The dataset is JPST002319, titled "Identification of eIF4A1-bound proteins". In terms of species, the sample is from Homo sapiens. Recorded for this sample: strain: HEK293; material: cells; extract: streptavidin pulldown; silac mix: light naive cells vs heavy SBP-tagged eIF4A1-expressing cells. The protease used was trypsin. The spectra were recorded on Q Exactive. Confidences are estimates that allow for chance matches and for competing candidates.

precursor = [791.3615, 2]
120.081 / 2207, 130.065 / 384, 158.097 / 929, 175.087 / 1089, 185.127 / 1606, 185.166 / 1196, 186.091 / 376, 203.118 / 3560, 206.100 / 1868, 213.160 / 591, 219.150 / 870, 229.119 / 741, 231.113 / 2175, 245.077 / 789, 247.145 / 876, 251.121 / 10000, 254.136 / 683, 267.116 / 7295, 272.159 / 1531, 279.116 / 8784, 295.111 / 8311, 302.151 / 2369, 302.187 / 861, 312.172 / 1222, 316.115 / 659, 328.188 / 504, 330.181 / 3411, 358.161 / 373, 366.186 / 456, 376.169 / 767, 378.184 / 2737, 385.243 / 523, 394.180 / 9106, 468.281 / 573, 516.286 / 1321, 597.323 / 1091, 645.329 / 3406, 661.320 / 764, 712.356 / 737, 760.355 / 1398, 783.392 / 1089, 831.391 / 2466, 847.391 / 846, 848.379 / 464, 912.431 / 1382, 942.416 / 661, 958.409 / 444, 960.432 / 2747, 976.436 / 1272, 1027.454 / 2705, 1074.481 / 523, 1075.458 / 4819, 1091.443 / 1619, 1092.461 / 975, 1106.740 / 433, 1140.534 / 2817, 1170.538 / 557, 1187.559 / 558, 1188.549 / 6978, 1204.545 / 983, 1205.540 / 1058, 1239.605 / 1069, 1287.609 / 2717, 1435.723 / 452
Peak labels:
m/z 185.127: y1
m/z 272.159: y2
m/z 385.243: y3
m/z 516.286: y4
m/z 645.329: y5
m/z 760.355: y6
m/z 831.391: y7
m/z 960.432: y8
m/z 1075.458: y9
m/z 1188.549: y10
m/z 1287.609: y11
m/z 295.111: b2
m/z 394.180: b3
m/z 942.416: y8-18
m/z 1170.538: y10-18
m/z 231.113: b2-64
m/z 330.181: b3-64
m/z 376.169: b3-18
m/z 267.116: a2
m/z 366.186: a3
m/z 185.166: VL-28 internal
m/z 213.160: VL internal
m/z 219.150: FV-28 internal
m/z 229.119: LD internal
m/z 245.077: DE internal
m/z 247.145: FV internal
m/z 316.115: DEA internal
m/z 328.188: VLD internal
m/z 358.161: LDE internal
m/z 120.081: Imm-F
Top candidate: M(ox)FVLDEADEMLSR(+10)
Confidence in the match: 99%
Lower-ranked matches: none in contention
PTMs: oxidation on M1 and a heavy SILAC label on R13
Molecular formula: C60[13C]6H106N12[15N]4O24S2
Monoisotopic mass: 1580.7090 Da
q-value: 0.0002
Precursor neutral mass: 1580.708 Da